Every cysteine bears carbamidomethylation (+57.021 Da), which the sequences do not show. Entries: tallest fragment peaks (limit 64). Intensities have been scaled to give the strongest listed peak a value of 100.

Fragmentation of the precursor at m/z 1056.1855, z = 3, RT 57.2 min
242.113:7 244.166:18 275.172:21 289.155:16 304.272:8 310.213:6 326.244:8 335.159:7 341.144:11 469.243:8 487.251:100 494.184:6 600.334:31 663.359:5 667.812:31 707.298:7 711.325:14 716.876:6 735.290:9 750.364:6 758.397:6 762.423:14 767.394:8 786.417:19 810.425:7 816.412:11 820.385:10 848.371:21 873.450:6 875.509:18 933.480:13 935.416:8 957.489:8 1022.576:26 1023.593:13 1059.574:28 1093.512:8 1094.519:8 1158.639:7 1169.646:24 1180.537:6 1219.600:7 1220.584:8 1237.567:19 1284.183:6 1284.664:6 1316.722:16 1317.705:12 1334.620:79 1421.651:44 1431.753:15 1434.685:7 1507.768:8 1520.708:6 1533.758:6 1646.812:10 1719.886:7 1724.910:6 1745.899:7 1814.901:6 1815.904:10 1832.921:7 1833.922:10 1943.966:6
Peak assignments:
- y3 +GAK, 275.172
- y5 +PD, 487.251
- y6 +L, 600.334
- y7 +W, 786.417
- y8 +F, 933.480
- y9 +C, 1093.512
- y10 +S, 1180.537
- y11 +G, 1237.567
- y12 +P, 1334.620
- y12(2+), 667.812
- y13 +S, 1421.651
- y13(2+), 711.325
- y14 +V, 1520.708
- b7, 762.423
- b8 +L, 875.509
- b9 +F, 1022.576
- b10 +F, 1169.646
- b11 +F, 1316.722
- b12 +D, 1431.753
- b15 +TNV, 1745.899
- b15(2+), 873.450
- b16 +S, 1832.921
- y5-H2O, 469.243
- b16-H2O, 1814.901
- b16-NH3, 1815.904
- int. SPG, 242.113
- int. PDGA, 341.144
- int. CFW, 494.184
- int. PGSCFW, 735.290
- y9 13C, 1094.519
- b16 13C, 1833.922
Match: VLGQNLHLFFFDTNVSPGSCFWLPDGAK (confidence 0.99)
PTMs: only the fixed ones | Elemental formula: C148H212N36O40S | Calculated mass: 3165.5382 Da | Error: -1.1 ppm | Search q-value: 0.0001 | Neutral mass: 3165.535 Da | Stretches of unproven order: V1-H7, T13-N14, P24-D25, G26-K28

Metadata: Organism(s): Toxoplasma gondii GT1. The sample: material: tachyzoites. Digest: trypsin. Acquisition was done on Q Exactive.